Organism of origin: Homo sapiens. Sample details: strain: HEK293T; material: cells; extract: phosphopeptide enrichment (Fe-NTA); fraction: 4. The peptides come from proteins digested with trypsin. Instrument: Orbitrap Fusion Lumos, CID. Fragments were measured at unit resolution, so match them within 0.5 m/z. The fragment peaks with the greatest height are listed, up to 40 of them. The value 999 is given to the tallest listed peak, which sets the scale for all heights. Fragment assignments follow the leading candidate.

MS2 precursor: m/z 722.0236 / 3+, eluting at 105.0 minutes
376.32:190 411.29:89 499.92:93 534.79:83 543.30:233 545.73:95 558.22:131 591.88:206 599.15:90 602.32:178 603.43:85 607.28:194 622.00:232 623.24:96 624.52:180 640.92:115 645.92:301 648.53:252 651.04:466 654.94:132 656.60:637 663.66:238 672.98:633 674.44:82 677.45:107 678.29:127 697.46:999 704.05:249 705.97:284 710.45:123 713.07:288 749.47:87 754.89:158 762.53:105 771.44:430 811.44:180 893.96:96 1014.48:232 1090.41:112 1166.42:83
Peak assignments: 376.32 is y1 | 499.92 is y6++ | 534.79 is b8-H3PO4++ | 543.30 is y2 | 591.88 is b9-H3PO4++ | 640.92 is b9++ | 648.53 is b10-H3PO4++ | 656.60 is y3 | 697.46 is b10++ | 705.97 is b11-H3PO4++ | 754.89 is b11++ | 762.53 is b12-H3PO4++ | 771.44 is y4 | 811.44 is b12++ | 1166.42 is b8
Possible peptides:
  (tmt)-GELDLS(ph)LENLDLS(ph)K(tmt), strong, 90%
Elemental formula: C82[13C]8H154N18[15N]2O36P2
Mass error: -1.3 ppm
Bonds covered: 6 of 13
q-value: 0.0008
Observed mass: 2163.049 Da
Residues whose order the peaks leave open: G1-E8